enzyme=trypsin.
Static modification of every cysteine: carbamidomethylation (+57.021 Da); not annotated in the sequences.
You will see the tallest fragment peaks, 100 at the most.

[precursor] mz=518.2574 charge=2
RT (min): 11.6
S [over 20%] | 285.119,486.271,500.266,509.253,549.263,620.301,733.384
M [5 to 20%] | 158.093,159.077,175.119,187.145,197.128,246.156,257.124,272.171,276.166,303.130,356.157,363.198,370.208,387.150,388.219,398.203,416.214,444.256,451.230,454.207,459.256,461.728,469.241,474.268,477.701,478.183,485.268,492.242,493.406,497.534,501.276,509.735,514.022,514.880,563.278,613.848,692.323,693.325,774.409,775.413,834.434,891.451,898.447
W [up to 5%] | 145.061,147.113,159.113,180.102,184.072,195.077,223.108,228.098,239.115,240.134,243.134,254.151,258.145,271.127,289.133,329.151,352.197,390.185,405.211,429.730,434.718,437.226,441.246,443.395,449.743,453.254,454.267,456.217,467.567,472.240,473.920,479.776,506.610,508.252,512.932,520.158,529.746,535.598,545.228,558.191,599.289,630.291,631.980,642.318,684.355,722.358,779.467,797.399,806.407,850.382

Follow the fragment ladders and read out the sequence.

A neutral mass of 1034.500 Da follows from the precursor at m/z 518.2574 with charge 2+.

In the y series, reading runs from the C-terminus and begins at water plus a proton (19.018):
y1 175.119: +156.101 = R
y3 363.198: +188.079 = maybe G + M, or S + T; order not shown
y4 492.242: +129.044 = E
y5 549.263: +57.021 = G
y6 620.301: +71.038 = A
y7 733.384: +113.083 = L/I
y8 834.434: +101.050 = T
y9 891.451: +57.017 = G
From the last y ion to the whole peptide (MH+): 144.06 = maybe G + S; order not shown

Take a proton (1.007) as the start and read the b series from the N-terminus:
b2 145.061: +144.054 = maybe G + S; order not shown
b4 303.130: +158.069 = maybe A + S, or G + T; order not shown
b5 416.214: +113.084 = L/I

Sequence with mass gaps: [144.054 Da]GTLAGE[188.079 Da]R. Mass does not tell L from I, so L stands for either.

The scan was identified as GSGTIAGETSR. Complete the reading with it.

Gap 144.054 -> GS (144.053)
Gap 188.079 -> TS (188.080)
Total: 1034.499 Da calculated, 1034.500 Da from the precursor.

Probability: 99%
Labelled peaks: [(620.301, "y6"), (549.263, "y5"), (509.253, "p-18^2"), (733.384, "y7"), (285.119, "b4-18"), (175.119, "y1"), (891.451, "y9"), (469.241, "b6-18"), (158.093, "y1-17"), (303.130, "b4"), (398.203, "b5-18"), (834.434, "y8"), (492.242, "y4"), (416.214, "b5"), (388.219, "a5"), (159.077, "internal GT"), (363.198, "y3"), (184.072, "b3-18"), (145.061, "b2"), (437.226, "y9-18^2")]